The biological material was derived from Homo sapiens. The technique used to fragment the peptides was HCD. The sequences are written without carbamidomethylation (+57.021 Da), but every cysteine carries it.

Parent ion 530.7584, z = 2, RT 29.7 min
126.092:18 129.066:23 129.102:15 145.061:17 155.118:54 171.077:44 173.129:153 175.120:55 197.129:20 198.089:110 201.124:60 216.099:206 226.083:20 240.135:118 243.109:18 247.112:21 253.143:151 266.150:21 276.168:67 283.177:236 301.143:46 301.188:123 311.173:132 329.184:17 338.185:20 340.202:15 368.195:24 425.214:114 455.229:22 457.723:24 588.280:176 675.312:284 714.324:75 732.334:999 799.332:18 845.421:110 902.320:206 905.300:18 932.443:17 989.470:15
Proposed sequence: AGSLGSYSYR (high)
Mods: none; Molecular formula: C46H69N13O16; Theoretical neutral mass: 1059.4985 Da; Mass error: +3.5 ppm; Cleavages seen: 9 of 9; Taxon: Homo sapiens; Measured neutral mass: 1059.502 Da; Order taken from the database: none
Peaks accounted for: y6 at 732.33; y5 at 675.31; b3 at 216.10; y4 at 588.28; internal SL-CO at 173.13; b4-H2O at 311.17; a4 at 301.19; y3 at 425.21; y7 at 845.42; b3-H2O at 198.09; y6-H2O at 714.32; internal SL at 201.12; y1 at 175.12; y8-H2O++ at 457.72; b5-H2O at 368.20; b2 at 129.07; b6-H2O at 455.23; y2 at 338.19; y8 at 932.44; b4 at 329.18; internal GS at 145.06; y9 at 989.47